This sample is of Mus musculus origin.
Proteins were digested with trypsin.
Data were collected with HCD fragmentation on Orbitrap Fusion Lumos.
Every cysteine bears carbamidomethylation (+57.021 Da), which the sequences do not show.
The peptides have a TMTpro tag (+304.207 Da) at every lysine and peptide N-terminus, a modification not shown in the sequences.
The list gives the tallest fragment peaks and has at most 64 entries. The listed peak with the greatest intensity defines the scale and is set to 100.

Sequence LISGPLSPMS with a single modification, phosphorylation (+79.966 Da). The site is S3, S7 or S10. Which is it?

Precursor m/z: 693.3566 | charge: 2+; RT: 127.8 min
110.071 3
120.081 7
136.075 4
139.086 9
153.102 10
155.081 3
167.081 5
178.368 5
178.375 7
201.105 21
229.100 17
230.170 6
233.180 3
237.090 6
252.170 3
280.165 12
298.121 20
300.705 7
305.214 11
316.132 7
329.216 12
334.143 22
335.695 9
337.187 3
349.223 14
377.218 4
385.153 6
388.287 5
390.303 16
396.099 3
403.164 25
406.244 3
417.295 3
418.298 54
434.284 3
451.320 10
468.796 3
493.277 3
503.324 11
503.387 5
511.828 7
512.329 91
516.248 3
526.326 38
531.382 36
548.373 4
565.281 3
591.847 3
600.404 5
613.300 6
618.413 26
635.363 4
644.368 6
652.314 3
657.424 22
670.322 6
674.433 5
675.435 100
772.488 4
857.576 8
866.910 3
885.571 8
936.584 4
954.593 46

Localization to S7 is in line with y2 at 237.090 and y3 at 334.143; localization to S10 is not. With the modification on S7 there is a fit to b3 at 618.413, b4 at 675.435 and b6 at 885.571; with it on S3 there is not. S7 is the modified position, so the peptide reads LISGPLS(+79.97)PMS.

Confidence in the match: very high
Ion assignments: int(GP) (155.081) | int(PM-CO) (201.105) | int(PM) (229.100) | y2 (237.090) | cleaved tag (305.214) | y3-H2O (316.132) | y3 (334.143) | a1 (390.303) | int(S(+79.97)PM) (396.099) | y4-H3PO4 (403.164) | b1 (418.298) | a2 (503.387) | y5-H3PO4 (516.248) | b2 (531.382) | b3-H2O (600.404) | y6-H3PO4 (613.300) | b3 (618.413) | parent-H3PO4++ (644.368) | b4-H2O (657.424) | y7-H3PO4 (670.322) | b4 (675.435) | b5 (772.488) | a6 (857.576) | b6 (885.571) | b7-H3PO4 (954.593)